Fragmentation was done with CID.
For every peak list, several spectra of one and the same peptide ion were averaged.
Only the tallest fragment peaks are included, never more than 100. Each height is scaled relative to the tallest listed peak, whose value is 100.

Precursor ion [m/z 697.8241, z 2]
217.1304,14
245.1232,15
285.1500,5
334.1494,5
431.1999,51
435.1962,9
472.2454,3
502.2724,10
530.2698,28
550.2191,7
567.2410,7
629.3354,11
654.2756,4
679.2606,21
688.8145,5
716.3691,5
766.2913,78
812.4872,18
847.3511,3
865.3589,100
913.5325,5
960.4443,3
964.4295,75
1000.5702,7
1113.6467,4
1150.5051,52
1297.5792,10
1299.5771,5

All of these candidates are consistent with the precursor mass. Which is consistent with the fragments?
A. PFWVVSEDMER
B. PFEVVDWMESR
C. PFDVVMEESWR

Chosen: A (PFWVVSEDMER). Number of matched b and y ions: 14 for A, 3 for B and 3 for C.

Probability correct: 0.99
Fragment matches:
435.1962,y(3)+
550.2191,y(4)+
679.2606,y(5)+
766.2913,y(6)+
865.3589,y(7)+
964.4295,y(8)+
1150.5051,y(9)+
1297.5792,y(10)+
245.1232,b(2)+
431.1999,b(3)+
530.2698,b(4)+
629.3354,b(5)+
716.3691,b(6)+
960.4443,b(8)+
847.3511,y(7)-H2O+
567.2410,y(9)-NH3++
217.1304,a(2)+
502.2724,a(4)+
688.8145,p-H2O++
334.1494,int(FW)
472.2454,int(WVVS)